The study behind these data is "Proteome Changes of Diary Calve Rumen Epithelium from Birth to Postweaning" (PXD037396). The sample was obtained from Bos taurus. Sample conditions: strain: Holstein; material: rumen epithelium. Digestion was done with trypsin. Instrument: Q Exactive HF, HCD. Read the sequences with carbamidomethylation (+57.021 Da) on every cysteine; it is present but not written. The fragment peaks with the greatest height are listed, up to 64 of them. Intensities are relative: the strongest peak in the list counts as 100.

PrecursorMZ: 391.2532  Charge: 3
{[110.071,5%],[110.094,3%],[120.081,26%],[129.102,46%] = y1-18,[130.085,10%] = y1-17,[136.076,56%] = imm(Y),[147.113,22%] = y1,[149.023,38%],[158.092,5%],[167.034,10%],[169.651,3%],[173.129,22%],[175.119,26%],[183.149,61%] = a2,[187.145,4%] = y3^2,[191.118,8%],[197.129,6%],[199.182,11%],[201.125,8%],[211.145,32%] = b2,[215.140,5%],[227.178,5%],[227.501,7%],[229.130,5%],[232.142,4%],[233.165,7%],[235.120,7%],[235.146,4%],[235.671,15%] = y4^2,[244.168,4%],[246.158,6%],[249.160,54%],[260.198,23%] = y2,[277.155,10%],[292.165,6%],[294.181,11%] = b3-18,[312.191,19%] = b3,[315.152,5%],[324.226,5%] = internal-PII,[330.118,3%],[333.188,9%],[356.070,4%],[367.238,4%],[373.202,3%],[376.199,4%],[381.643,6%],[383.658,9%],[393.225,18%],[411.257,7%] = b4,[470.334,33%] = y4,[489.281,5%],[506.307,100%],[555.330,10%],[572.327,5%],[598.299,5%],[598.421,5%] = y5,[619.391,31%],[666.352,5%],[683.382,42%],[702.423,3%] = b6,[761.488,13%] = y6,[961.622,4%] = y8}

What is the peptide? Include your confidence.
PITVYKPIIK
Est. probability: 99%

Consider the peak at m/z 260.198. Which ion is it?
The ion observed at m/z 260.198 is y2. It represents the last 2 residues (IK), charge 1+.

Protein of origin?
Periostin variant 3 (J9QDG1), residues 122 to 131.

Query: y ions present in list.
y1, y2, y3, y4, y5, y6 and y8.

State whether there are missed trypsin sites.
Zero missed sites.